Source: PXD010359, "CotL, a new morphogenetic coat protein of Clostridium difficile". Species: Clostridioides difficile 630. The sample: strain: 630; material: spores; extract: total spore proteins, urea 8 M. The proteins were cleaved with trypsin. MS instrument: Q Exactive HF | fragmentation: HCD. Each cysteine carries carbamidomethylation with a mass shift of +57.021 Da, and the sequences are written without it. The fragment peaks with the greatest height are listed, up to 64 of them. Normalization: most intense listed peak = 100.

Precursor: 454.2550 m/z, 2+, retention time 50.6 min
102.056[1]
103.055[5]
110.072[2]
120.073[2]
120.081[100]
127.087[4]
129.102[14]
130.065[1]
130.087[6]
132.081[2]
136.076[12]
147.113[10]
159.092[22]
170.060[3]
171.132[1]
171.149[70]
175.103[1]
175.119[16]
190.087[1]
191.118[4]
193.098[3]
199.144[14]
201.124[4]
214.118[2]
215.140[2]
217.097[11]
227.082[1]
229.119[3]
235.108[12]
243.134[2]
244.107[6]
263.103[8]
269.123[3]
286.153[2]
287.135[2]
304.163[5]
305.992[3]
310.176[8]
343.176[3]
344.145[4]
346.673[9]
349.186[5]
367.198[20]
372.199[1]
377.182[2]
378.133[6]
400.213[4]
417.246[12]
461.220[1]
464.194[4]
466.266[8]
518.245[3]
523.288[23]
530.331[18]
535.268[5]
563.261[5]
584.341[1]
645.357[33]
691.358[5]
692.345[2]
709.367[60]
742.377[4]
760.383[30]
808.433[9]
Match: VVWGVGYK (prob. 0.99)
PTMs: none
Molecular formula: C45H66N10O10
Explained intensity: 48%
Bond coverage: 7 of 7
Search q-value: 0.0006
Observed mass: 906.495 Da
Residues the ladder does not order: none
Explained peaks: [(147.113, "y1"), (310.176, "y2"), (367.198, "y3"), (466.266, "y4"), (523.288, "y5"), (709.367, "y6"), (808.433, "y7"), (199.144, "b2"), (129.102, "y1-H2O"), (130.087, "y1-NH3"), (349.186, "y3-H2O"), (692.345, "y6-NH3"), (346.673, "y6-NH3^2"), (171.149, "a2"), (214.118, "internal GVG"), (244.107, "internal WG"), (286.153, "internal VW"), (343.176, "internal VWG"), (377.182, "internal GVGY"), (136.076, "immonium Y"), (159.092, "immonium W")]